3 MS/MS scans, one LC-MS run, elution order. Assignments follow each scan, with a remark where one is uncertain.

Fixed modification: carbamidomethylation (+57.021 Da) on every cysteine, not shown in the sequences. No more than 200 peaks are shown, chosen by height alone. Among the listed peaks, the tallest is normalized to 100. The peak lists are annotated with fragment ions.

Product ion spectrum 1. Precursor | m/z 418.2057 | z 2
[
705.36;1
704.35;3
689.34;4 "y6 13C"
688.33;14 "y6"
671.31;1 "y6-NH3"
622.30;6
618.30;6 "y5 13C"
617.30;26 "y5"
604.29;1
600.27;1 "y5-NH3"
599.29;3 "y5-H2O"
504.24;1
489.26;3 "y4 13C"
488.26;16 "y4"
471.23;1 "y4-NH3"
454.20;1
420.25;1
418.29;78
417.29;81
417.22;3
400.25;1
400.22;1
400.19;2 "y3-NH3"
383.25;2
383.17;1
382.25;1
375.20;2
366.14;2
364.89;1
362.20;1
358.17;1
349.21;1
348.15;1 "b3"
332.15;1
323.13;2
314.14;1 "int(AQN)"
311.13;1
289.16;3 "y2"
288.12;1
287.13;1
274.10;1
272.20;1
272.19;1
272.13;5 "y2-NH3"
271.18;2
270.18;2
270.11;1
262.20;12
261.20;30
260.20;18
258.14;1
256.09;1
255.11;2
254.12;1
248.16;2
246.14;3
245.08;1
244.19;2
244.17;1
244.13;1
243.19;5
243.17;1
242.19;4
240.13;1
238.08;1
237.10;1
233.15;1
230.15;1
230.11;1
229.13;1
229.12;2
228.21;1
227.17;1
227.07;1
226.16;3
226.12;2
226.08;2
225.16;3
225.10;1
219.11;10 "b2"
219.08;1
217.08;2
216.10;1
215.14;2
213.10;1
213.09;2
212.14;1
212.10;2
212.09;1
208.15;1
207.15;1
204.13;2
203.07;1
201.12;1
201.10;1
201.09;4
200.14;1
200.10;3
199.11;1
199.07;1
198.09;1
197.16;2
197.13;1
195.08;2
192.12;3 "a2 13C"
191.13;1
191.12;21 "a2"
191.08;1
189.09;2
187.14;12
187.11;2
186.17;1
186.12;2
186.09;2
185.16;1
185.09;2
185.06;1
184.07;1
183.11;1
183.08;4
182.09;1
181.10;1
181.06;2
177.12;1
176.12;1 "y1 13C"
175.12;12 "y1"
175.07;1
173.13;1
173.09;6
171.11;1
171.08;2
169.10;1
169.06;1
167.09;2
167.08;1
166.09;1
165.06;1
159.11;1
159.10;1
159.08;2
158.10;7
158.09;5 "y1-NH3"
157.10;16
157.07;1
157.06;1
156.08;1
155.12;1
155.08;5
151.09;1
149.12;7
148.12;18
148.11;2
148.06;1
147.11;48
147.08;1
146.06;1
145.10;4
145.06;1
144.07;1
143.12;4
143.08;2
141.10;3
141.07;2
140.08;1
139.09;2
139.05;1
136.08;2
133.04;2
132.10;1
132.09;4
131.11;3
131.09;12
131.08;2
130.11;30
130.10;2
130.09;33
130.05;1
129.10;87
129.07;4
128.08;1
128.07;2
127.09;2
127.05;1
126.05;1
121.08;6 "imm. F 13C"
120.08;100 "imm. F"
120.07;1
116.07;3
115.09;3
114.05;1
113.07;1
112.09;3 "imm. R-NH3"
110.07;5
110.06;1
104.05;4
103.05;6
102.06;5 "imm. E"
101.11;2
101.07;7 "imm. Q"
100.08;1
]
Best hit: FAEAQNR (prob. 0.85)

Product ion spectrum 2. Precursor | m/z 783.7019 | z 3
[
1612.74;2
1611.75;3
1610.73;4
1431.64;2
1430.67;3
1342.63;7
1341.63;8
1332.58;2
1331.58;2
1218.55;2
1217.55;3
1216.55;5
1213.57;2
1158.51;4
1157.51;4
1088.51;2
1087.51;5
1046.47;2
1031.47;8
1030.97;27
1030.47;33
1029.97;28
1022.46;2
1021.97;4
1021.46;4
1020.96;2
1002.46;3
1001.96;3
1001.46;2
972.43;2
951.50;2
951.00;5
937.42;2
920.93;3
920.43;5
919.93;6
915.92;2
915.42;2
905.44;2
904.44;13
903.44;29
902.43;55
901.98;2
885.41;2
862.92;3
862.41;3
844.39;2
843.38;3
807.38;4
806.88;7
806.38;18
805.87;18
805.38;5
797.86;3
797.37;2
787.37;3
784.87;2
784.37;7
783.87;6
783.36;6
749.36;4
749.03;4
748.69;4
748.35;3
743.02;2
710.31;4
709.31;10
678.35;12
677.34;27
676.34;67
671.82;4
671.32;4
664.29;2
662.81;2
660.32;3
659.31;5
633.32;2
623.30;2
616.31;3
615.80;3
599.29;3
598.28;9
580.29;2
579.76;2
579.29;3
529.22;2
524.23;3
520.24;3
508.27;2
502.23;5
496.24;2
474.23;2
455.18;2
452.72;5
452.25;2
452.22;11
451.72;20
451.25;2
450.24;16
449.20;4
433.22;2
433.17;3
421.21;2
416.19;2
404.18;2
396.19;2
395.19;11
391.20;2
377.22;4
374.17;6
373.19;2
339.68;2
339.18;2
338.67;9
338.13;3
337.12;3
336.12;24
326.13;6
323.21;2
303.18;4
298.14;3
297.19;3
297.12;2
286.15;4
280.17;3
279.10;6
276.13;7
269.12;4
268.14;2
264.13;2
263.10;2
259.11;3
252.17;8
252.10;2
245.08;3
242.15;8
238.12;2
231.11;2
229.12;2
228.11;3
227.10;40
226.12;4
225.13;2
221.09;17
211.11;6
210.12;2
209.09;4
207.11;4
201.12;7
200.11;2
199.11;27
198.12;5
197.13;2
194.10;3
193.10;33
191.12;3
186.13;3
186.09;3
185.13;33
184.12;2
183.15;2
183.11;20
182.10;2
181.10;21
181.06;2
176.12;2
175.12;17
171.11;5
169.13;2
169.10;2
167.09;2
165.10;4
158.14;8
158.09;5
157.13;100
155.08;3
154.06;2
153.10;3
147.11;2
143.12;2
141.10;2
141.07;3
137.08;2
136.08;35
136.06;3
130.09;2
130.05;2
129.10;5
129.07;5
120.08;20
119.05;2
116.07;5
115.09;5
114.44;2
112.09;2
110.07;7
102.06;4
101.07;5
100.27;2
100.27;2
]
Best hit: unassigned

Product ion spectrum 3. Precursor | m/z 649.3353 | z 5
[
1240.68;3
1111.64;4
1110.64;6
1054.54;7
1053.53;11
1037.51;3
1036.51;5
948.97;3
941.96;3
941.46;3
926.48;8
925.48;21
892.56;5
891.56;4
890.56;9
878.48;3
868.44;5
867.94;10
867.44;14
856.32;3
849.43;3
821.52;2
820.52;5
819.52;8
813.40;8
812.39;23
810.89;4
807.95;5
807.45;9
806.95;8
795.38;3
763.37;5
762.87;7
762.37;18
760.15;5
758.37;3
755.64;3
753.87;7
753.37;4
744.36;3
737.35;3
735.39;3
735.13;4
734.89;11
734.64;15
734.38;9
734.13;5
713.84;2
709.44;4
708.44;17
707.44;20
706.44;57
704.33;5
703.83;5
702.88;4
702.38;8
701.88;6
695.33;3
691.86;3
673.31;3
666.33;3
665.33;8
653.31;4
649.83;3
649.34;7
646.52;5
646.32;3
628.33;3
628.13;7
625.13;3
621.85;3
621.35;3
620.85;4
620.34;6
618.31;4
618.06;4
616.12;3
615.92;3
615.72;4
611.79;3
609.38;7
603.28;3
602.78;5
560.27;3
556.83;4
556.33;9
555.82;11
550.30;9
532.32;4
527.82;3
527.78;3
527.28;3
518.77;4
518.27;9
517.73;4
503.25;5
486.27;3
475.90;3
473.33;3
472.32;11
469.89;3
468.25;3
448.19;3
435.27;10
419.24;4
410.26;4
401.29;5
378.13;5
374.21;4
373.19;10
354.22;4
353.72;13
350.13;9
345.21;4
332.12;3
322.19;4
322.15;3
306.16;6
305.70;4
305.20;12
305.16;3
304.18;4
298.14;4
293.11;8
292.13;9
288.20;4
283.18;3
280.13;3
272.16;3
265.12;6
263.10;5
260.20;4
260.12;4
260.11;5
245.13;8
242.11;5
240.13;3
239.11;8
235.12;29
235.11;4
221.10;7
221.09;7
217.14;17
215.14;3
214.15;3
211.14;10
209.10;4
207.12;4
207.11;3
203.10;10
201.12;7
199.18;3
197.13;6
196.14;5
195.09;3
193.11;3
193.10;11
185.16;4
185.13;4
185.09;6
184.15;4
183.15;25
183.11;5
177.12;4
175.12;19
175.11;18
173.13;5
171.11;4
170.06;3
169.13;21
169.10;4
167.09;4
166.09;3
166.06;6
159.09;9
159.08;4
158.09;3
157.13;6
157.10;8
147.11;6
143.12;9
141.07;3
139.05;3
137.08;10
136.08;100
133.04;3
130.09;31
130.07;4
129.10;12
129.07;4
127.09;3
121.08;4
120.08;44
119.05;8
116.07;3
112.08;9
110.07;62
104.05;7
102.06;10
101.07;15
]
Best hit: unassigned

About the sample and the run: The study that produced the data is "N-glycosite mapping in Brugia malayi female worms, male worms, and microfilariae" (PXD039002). Taxonomy: Brugia malayi. The sample: material: microfilariae; time: microfilariae; treatment: PNGase F deglycosylation in 18O water; extract: total tryptic peptides (no enrichment). Enzyme: trypsin. The fragmentation method was HCD, and the measurements were made on Q Exactive.